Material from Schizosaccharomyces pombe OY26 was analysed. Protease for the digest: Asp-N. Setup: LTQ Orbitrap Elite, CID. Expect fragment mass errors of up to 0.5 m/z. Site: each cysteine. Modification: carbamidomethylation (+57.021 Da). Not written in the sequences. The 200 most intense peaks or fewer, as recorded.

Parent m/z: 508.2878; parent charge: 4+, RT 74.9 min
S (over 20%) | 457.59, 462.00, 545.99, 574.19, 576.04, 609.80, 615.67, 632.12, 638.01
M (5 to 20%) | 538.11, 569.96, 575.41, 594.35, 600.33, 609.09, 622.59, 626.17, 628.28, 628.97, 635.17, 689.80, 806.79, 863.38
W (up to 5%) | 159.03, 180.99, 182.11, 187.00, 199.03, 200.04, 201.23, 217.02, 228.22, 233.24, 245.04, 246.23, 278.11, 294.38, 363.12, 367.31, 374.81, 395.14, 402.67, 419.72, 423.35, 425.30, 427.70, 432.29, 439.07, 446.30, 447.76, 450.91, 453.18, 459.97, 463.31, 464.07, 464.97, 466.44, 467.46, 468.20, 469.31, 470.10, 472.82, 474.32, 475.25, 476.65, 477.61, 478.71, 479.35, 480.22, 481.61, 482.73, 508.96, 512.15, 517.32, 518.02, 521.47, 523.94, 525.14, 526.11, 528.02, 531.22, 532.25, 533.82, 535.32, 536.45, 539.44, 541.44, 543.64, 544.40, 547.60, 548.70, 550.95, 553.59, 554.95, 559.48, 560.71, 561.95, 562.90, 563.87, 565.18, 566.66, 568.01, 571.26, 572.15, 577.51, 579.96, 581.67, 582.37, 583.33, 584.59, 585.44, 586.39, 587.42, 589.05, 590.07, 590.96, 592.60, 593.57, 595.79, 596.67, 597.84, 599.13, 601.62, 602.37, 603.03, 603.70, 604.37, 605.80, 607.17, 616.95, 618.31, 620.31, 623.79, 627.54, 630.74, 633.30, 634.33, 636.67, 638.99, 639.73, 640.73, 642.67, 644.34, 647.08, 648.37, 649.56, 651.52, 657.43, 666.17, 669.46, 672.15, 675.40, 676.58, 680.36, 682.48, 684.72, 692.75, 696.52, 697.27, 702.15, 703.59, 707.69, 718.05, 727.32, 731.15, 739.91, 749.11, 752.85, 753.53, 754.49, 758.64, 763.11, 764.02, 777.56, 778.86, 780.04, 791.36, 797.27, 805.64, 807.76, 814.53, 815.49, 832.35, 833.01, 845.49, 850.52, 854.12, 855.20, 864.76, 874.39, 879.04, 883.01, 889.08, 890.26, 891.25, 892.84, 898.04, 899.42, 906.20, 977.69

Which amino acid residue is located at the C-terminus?
It is threonine (T).

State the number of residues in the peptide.
It has 19 residues.

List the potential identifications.
DAPIRPGVKDTLKYGVSIT (high)

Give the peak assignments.
ion	m/z
b18 3+	638.01
y17 3+	615.67
b11 2+	576.04
y17-H2O 3+ or y17-NH3 3+	609.80
b17 3+	600.33
y8-NH3	863.38
b17-H2O 3+ or b17-NH3 3+	594.35
b15 3+	538.11
b2	187.00
a2	159.03
b13 2+	696.52

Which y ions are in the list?
y17.